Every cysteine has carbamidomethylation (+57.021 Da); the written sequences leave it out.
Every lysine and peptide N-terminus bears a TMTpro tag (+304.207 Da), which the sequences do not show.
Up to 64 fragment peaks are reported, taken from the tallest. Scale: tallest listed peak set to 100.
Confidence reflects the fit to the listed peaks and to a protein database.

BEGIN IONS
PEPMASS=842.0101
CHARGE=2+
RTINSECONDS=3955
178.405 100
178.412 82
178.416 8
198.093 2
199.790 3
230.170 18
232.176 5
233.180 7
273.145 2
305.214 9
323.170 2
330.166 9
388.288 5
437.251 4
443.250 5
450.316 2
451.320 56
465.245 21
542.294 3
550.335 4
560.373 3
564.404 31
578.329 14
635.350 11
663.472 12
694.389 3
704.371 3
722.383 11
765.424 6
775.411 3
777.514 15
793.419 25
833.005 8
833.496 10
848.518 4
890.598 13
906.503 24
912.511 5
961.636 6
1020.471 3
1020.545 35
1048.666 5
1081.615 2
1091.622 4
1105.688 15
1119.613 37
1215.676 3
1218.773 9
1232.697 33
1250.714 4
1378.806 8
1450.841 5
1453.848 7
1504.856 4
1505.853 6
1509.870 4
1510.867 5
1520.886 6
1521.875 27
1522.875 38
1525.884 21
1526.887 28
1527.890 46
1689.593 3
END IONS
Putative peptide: CLGSALNVIK
Confidence: 99%
Modified residues: only the fixed ones
Formula: C62[13C]14H133N15[15N]4O20S
Matched intensity: 47%
Bonds covered: 9 of 9
Species: Homo sapiens
Precursor neutral mass: 1682.006 Da
Order taken from the database: none
Peak labels:
451.320: y1
1119.613: b8
1020.545: b7
1232.697: b9
564.404: y2
793.419: b5
906.503: b6
465.245: b1
777.514: y4
1105.688: y8
578.329: b2
890.598: y5
663.472: y3
722.383: b4
635.350: b3
833.496: precursor-NH3++
305.214: intact tag
1218.773: y9
833.005: precursor-H2O++
961.636: y6
765.424: a5
1048.666: y7
1091.622: a8
437.251: a1
550.335: a2
1215.676: b9-NH3
775.411: b5-H2O
694.389: a4
704.371: b4-H2O

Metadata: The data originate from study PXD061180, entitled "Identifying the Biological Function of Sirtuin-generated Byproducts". The sample was prepared from Homo sapiens. Sample conditions: strain: HCT116; material: cell lysate; extract: soluble fraction after 48-58 °C heat gradient; multiplexed treatments: water control, O-acetyl-ADP-ribose, ADP-ribose, nicotinamide, NAD, AMP (1 mM each). Cleavage enzyme: trypsin. Acquisition details: instrument Orbitrap Fusion Lumos, fragmentation HCD.